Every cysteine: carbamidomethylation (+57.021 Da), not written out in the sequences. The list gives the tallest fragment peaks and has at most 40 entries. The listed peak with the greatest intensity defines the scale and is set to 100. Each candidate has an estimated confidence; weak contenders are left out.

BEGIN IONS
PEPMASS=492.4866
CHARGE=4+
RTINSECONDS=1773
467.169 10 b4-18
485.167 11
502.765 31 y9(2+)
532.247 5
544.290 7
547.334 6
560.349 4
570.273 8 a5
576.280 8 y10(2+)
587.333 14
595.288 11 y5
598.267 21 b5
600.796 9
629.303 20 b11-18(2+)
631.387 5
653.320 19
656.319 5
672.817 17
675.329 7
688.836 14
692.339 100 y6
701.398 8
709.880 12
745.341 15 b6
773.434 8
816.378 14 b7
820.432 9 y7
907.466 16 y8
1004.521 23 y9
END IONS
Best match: EHSMIFAM(ox)PSKPGEFSR, probability 0.99
Elemental formula: C86H131N23O26S2 | Calculated mass: 1965.9077 Da | Intensity explained: 65% | Residues whose order the peaks leave open: E1-I5, G13-R17

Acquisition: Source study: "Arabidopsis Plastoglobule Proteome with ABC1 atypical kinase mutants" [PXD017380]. The sample was prepared from Arabidopsis thaliana. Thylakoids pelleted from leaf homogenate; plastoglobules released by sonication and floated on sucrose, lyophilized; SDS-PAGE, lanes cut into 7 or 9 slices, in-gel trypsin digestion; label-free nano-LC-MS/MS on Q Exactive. The peptides come from proteins digested with trypsin. Instrument used: Q Exactive.